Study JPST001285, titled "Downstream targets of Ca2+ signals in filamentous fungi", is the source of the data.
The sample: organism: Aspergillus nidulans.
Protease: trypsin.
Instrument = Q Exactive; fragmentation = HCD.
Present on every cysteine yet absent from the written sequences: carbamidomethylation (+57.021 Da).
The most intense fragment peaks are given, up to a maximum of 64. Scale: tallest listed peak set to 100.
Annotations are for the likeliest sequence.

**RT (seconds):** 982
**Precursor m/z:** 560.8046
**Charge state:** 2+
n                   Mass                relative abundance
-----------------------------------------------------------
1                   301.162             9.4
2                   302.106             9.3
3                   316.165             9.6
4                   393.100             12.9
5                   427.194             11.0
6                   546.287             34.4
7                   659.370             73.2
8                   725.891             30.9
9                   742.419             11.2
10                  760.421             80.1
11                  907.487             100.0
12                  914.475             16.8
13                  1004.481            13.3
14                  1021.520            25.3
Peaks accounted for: 546.287 y(4), 659.370 y(5) +I, 760.421 y(6) +T, 907.487 y(7) +F, 1021.520 y(8) +N
Likeliest peptide: VNFTIEELR
Certainty: 99%
Modifications: none; Chemical formula: C50H81N13O16; Monoisotopic mass: 1119.5924 Da; Error: +2.0 ppm; Share of listed intensity explained: 72%; Bond coverage: 5 of 8; Residues the ladder does not order: E6-R9